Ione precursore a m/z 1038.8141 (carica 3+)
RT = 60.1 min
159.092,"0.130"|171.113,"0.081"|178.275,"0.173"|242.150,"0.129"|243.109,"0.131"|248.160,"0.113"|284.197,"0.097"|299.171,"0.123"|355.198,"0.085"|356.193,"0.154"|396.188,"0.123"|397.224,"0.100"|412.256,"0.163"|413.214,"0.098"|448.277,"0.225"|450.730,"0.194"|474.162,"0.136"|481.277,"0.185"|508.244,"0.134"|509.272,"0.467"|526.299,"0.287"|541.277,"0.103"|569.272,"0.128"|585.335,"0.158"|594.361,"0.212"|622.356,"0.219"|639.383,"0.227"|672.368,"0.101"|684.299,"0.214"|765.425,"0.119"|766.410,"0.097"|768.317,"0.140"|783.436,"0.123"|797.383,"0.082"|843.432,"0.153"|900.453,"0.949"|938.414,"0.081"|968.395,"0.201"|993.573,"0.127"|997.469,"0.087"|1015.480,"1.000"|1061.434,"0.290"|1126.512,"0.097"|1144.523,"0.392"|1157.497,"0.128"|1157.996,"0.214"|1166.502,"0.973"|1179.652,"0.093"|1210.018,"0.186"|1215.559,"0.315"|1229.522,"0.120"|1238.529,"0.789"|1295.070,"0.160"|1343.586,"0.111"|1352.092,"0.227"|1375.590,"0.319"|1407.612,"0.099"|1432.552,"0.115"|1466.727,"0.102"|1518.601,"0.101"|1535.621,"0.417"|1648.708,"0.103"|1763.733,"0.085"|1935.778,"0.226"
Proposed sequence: IGIQNLGSPLWGDDIC(cam)C(cam)AEN(deam)GGNSHSLTK (prob. 0.99)
PTMs: carbamidomethylation on C16, carbamidomethylation on C17 and deamidation on N20
Formula: C130H204N38O47S2
Monoisotopic mass: 3113.4182 Da
Error: +0.7 ppm
Backbone bonds with an ion: 22 of 28
Observed mass: 3113.420 Da
Residues the ladder does not order: I1-G2, P9-L10, G12-D13, G22-N23, S26-L27, T28-K29
Peaks accounted for:
1015.480	y10
1166.502	y21^2
900.453	y9
1238.529	y23^2
509.272	b5-NH3
1535.621	y14
1144.523	y11
1375.590	y13
1215.559	y12
1061.434	y19^2
526.299	b5
639.383	b6
1352.092	y25^2
1935.778	y18
448.277	y4
622.356	b6-NH3
684.299	int PLWGDD
1157.996	y21-NH3^2
968.395	y18^2
450.730	y9^2
1210.018	y22^2
412.256	b4
1295.070	y24^2
585.335	y5
356.193	int IQN
843.432	y8
768.317	y14^2
474.162	int WGDD
508.244	y10^2
243.109	int QN
159.092	W immonium
242.150	int IQ
569.272	int PLWGD
1157.497	y21-H2O^2
993.573	b10
783.436	b8
299.171	int GIQ
1229.522	y23-H2O^2
765.425	b8-H2O
248.160	y2
1343.586	y25-NH3^2
1648.708	y15
1466.727	b14
672.368	y6
1518.601	y14-NH3
397.224	int PLW
1407.612	y26-NH3^2
413.214	y8-H2O^2
766.410	b8-NH3
284.197	b3
1126.512	y11-H2O
1179.652	b11
997.469	y10-H2O
1763.733	y16
355.198	int LGSP
171.113	b2

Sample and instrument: For digestion, trypsin was used. Acquisition instrument: Orbitrap Fusion Lumos.